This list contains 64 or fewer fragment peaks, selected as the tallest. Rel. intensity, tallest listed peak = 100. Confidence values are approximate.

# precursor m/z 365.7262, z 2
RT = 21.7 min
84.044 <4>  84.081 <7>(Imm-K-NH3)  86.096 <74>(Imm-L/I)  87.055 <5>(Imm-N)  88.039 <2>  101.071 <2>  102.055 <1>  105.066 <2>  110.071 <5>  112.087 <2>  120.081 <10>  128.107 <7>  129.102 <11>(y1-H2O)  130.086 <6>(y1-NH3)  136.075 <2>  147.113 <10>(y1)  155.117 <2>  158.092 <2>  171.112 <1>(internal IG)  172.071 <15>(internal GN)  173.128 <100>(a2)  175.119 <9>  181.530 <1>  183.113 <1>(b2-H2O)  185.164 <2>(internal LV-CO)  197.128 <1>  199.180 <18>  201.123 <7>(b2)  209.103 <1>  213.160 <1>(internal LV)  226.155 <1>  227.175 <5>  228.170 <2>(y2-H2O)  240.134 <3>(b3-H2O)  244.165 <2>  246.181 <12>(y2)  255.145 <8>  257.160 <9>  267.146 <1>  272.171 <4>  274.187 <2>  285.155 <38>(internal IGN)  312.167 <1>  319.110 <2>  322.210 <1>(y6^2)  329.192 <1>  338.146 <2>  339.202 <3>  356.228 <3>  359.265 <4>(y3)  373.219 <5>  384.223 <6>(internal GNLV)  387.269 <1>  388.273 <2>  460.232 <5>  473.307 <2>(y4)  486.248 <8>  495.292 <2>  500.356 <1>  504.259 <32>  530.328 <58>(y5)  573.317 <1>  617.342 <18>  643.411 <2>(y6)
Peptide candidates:
  SIGNLVK [99%]
Mods: none; Molecular formula: C32H59N9O10; Precursor mass error: -0.9 ppm; Explained intensity: 66%; Bonds covered: 6 of 6; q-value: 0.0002; Observed mass: 729.438 Da

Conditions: Species of origin: Homo sapiens. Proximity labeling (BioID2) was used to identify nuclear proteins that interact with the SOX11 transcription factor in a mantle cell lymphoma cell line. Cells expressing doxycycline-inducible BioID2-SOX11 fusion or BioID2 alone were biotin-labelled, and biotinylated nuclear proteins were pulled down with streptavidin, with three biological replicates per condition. Experimental condition: strain: JVM2; material: nuclear protein extract; genotype: BioID2-SOX11 fusion; treatment: doxycycline 0.1 ug/mL and biotin 50 uM; time: 24 h; extract: streptavidin pull-down of biotinylated proteins. Protease for the digest: trypsin. The spectra come from Orbitrap Fusion Lumos, and fragmentation was by HCD.